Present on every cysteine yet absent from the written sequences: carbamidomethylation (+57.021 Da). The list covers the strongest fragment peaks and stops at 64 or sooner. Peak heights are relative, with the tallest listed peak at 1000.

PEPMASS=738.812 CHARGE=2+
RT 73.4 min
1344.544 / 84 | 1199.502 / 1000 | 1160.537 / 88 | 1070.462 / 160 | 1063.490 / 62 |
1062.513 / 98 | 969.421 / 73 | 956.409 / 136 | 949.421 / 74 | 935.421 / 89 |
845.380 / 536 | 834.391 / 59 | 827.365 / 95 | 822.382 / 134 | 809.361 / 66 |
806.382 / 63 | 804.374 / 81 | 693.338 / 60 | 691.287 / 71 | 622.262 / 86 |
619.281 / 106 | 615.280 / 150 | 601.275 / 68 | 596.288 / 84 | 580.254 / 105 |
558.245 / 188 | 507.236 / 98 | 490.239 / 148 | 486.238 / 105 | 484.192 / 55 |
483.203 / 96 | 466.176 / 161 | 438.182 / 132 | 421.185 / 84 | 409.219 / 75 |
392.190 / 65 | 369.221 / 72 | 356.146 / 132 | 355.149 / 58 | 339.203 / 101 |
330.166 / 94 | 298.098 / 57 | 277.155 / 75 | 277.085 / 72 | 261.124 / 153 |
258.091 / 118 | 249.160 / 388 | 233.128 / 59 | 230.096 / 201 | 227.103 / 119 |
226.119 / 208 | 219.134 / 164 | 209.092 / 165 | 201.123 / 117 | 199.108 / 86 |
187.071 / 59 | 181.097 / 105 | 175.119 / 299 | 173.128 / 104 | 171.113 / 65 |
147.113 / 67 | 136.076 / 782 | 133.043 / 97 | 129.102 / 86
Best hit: EPPCPQLM[Oxidation]ECSI (90%)
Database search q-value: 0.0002; Precursor neutral mass: 1475.609 Da; Stretches of unproven order: E1-P2, P3-C4, P5-L7, E9-C10, S11-I12
Explained peaks: 133.04 -> imm C(cam), 199.11 -> a2+, 201.12 -> y2-H2O+, 209.09 -> b2-H2O+, 219.13 -> y2+, 227.10 -> b2+, 466.18 -> b4-H2O+, 484.19 -> b4+, 691.29 -> b6-H2O+, 804.37 -> b7-H2O+, 822.38 -> b7+, 969.42 -> b8+

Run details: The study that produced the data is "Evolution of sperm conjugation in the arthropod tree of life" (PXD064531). Protease used: trypsin. Which instrument? Orbitrap Fusion Lumos.